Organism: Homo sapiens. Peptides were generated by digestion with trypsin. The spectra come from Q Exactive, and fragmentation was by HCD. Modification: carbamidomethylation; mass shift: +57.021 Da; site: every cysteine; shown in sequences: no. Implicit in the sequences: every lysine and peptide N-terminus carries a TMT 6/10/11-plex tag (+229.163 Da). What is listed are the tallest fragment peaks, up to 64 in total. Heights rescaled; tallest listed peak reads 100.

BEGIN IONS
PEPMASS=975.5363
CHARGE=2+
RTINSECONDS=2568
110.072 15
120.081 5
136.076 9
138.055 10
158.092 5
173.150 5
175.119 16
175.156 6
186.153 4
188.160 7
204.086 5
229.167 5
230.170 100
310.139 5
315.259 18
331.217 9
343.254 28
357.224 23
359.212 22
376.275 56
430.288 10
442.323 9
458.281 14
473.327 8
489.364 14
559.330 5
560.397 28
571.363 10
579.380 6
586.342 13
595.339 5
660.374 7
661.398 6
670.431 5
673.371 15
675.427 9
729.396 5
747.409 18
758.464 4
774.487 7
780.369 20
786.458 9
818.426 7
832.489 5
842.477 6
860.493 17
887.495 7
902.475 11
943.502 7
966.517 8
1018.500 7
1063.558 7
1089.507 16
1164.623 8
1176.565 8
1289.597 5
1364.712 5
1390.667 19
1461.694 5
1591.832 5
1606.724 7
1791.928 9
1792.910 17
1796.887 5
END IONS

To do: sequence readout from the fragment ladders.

For the precursor at m/z 975.5363 in charge state 2+, the neutral mass is 1949.058 Da.

With water plus a proton (19.018) as the starting point, the y ladder from the C-terminus reads:
y1 376.275: +357.257 = K(+229.16)
y2 489.364: +113.089 = L/I
y3 560.397: +71.033 = A
y4 675.427: +115.030 = D
y5 774.487: +99.060 = V
y7 1063.558: +289.071 = a mass that would fit C(+57.02) + E
y8 1164.623: +101.065 = T
What remains between the final y ion and the whole peptide (MH+)? 785.44 = a gap (residues unknown)

b ladder, starting at 1.007 for a proton, read from the N-terminus:
b1 359.212: +358.205 = perhaps E, after taking off the terminal +229.16
b2 458.281: +99.069 = V
b3 586.342: +128.061 = Q
b4 673.371: +87.029 = S
b5 786.458: +113.087 = L/I
b6 887.495: +101.037 = T
b8 1176.565: +289.070 = a mass that would fit C(+57.02) + E
b10 1390.667: +214.102 = a mass that would fit D + V
b11 1461.694: +71.027 = A
From the last b ion up to MH+ less water: 470.36 = a mass that would fit K(+229.16) + L/I

That gives <gap 358.205>VQSLT<gap 289.070>VDALK; these steps do not settle the rest. Each L may be isoleucine.

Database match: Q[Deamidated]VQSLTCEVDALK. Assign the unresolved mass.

Gap 358.205 -> [TMT6plex]-Q[Deamidated] (358.206)
Gap 289.070 -> C[Carbamidomethyl]E (289.073)
The whole peptide comes to 1949.055 Da, against 1949.058 measured.

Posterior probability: 99%
Fragment ions: 376.275 [y1], 489.364 [y2], 560.397 [y3], 675.427 [y4], 774.487 [y5], 1063.558 [y7], 1164.623 [y8], 1364.712 [y10], 1591.832 [y12], 359.212 [b1], 458.281 [b2], 586.342 [b3], 673.371 [b4], 786.458 [b5], 887.495 [b6], 1176.565 [b8], 1390.667 [b10], 1461.694 [b11], 331.217 [a1], 430.288 [a2], 758.464 [a5], 966.517 [prec-H2O++], 230.170 [intact tag]